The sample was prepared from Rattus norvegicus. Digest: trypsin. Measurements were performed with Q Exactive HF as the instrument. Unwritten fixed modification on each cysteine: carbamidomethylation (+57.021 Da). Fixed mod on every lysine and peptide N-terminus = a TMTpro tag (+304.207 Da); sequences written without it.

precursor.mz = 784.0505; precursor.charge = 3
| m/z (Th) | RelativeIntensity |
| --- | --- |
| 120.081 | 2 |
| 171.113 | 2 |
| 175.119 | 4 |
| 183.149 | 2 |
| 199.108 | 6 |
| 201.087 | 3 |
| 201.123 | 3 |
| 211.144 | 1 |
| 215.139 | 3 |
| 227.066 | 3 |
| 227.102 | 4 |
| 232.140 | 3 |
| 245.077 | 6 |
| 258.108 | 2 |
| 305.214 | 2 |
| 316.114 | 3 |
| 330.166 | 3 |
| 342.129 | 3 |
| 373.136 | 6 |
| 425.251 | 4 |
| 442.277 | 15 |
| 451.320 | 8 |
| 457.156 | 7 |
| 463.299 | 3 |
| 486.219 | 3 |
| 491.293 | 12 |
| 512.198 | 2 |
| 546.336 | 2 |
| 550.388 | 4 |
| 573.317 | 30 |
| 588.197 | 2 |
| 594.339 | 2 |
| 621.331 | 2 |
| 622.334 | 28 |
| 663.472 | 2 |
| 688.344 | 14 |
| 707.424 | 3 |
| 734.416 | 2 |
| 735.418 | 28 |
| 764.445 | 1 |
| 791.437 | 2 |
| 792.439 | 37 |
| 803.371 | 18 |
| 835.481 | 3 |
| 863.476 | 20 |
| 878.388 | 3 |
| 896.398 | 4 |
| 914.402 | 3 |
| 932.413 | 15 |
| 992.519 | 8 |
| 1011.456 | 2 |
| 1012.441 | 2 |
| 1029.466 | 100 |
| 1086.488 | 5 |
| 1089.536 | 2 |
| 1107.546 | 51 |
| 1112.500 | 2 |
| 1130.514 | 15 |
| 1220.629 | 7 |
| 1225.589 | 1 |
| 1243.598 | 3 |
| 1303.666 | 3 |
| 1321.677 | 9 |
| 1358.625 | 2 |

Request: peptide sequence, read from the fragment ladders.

The precursor m/z of 784.0505 at charge 3+ translates to a neutral mass of 2349.130 Da.

The y ions, taken from the C-terminus, build up from water plus a proton (19.018):
y1 175.119: +156.101 = R
y2 232.140: +57.021 = G
y4 442.277: +210.137 = a mass that would fit L/I + P
y5 573.317: +131.040 = M
y6 688.344: +115.027 = D
y7 803.371: +115.027 = D
y8 932.413: +129.042 = E
y9 1029.466: +97.053 = P
y10 1130.514: +101.048 = T
y11 1243.598: +113.084 = L/I
y12 1358.625: +115.027 = D
Beyond the last y ion, up to the whole peptide (MH+): 991.51 = an unassigned stretch

b series, read from the N-terminus, beginning at a proton (1.007):
b1 491.293: +490.286 = W with the terminal +304.21
b2 622.334: +131.041 = M
b3 735.418: +113.084 = L/I
b4 792.439: +57.021 = G
b5 863.476: +71.037 = A
b6 992.519: +129.043 = E
b7 1107.546: +115.027 = D
b8 1220.629: +113.083 = L/I
b9 1321.677: +101.048 = T

Sequence with mass gaps: WMLGAEDLTPEDDM[210.137]GR. Mass does not tell L from I, so L stands for either.

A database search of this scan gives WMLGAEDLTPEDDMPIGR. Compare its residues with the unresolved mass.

Gap 210.137 -> PI (210.137)
Total: 2349.131 Da calculated, 2349.130 Da from the precursor.

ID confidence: 99%
Labelled peaks:
| m/z | ion |
|---|---|
| 1029.466 | y(9) |
| 1107.546 | b(7) |
| 792.439 | b(4) |
| 573.317 | y(5) |
| 735.418 | b(3) |
| 622.334 | b(2) |
| 863.476 | b(5) |
| 803.371 | y(7) |
| 932.413 | y(8) |
| 1130.514 | y(10) |
| 442.277 | y(4) |
| 688.344 | y(6) |
| 491.293 | b(1) |
| 1321.677 | b(9) |
| 992.519 | b(6) |
| 457.156 | internal PEDD |
| 1220.629 | b(8) |
| 373.136 | internal GAED |
| 245.077 | internal ED |
| 199.108 | internal TP |
| 227.102 | internal PE |
| 425.251 | y(4)-NH3 |
| 175.119 | y(1) |
| 232.140 | y(2) |
| 1303.666 | b(9)-H2O |
| 316.114 | internal AED |
| 835.481 | a(5) |
| 330.166 | internal DLT |
| 227.066 | internal ED-H2O |
| 707.424 | a(3) |
| 342.129 | internal PED |
| 1243.598 | y(11) |
| 215.139 | internal LT |
| 914.402 | y(8)-H2O |
| 201.087 | internal AE |
| 463.299 | a(1) |
| 183.149 | internal PI-CO |
| 258.108 | internal GAE |
| 1011.456 | y(9)-H2O |
| 594.339 | a(2) |
| 588.197 | internal PEDDM |
| 1012.441 | y(9)-NH3 |
| 305.214 | cleaved tag |
| 1358.625 | y(12) |
| 1089.536 | b(7)-H2O |
| 1112.500 | y(10)-H2O |
| 171.113 | internal LG |
| 764.445 | a(4) |
| 211.144 | internal PI |
| 1225.589 | y(11)-H2O |